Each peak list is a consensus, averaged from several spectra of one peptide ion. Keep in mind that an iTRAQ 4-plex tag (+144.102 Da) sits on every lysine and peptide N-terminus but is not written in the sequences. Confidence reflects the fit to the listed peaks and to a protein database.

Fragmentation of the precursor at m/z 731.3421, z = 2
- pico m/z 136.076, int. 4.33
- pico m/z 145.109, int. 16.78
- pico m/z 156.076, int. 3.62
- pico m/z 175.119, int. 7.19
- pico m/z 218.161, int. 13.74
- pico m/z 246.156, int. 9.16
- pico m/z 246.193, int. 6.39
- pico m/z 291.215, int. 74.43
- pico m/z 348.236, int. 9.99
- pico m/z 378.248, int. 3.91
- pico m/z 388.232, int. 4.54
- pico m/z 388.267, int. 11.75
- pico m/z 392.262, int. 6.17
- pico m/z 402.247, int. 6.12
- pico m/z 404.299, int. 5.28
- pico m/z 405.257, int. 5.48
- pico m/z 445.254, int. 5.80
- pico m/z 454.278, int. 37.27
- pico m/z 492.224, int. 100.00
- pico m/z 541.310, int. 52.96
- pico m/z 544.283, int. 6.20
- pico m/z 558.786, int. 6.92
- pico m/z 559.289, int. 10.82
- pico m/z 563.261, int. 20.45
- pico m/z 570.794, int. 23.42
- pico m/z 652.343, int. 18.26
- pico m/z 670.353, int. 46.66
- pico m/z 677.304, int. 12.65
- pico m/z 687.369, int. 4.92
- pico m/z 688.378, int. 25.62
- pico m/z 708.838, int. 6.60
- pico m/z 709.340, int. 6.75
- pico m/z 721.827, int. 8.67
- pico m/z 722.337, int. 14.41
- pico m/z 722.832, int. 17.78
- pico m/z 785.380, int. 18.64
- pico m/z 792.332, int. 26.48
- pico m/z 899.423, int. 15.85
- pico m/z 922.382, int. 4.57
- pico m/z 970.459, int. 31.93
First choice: TMDANDESYK (0.99)
Mods: only the fixed ones; Explained intensity: 75%; Cleavages seen: 8 of 9; Order not shown by the fragments: M2-D3
Fragment annotation:
- pico m/z 136.076, int. 4.33 (Y immonium)
- pico m/z 145.109, int. 16.78 (tag ion)
- pico m/z 156.076, int. 3.62 (?)
- pico m/z 175.119, int. 7.19 (?)
- pico m/z 218.161, int. 13.74 (a1)
- pico m/z 246.156, int. 9.16 (b1)
- pico m/z 246.193, int. 6.39 (?)
- pico m/z 291.215, int. 74.43 (y1)
- pico m/z 348.236, int. 9.99 (?)
- pico m/z 378.248, int. 3.91 (?)
- pico m/z 388.232, int. 4.54 (?)
- pico m/z 388.267, int. 11.75 (?)
- pico m/z 392.262, int. 6.17 (?)
- pico m/z 402.247, int. 6.12 (?)
- pico m/z 404.299, int. 5.28 (?)
- pico m/z 405.257, int. 5.48 (?)
- pico m/z 445.254, int. 5.80 (?)
- pico m/z 454.278, int. 37.27 (y2)
- pico m/z 492.224, int. 100.00 (b3)
- pico m/z 541.310, int. 52.96 (y3)
- pico m/z 544.283, int. 6.20 (?)
- pico m/z 558.786, int. 6.92 (?)
- pico m/z 559.289, int. 10.82 (?)
- pico m/z 563.261, int. 20.45 (b4)
- pico m/z 570.794, int. 23.42 (?)
- pico m/z 652.343, int. 18.26 (y4-18)
- pico m/z 670.353, int. 46.66 (y4)
- pico m/z 677.304, int. 12.65 (b5)
- pico m/z 687.369, int. 4.92 (?)
- pico m/z 688.378, int. 25.62 (?)
- pico m/z 708.838, int. 6.60 (?)
- pico m/z 709.340, int. 6.75 (?)
- pico m/z 721.827, int. 8.67 (?)
- pico m/z 722.337, int. 14.41 (prec-18^2+)
- pico m/z 722.832, int. 17.78 (prec-17^2+)
- pico m/z 785.380, int. 18.64 (y5)
- pico m/z 792.332, int. 26.48 (b6)
- pico m/z 899.423, int. 15.85 (y6)
- pico m/z 922.382, int. 4.57 (?)
- pico m/z 970.459, int. 31.93 (y7)

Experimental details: Organism of origin: Plasmodium falciparum. For these spectra the fragmentation method was HCD.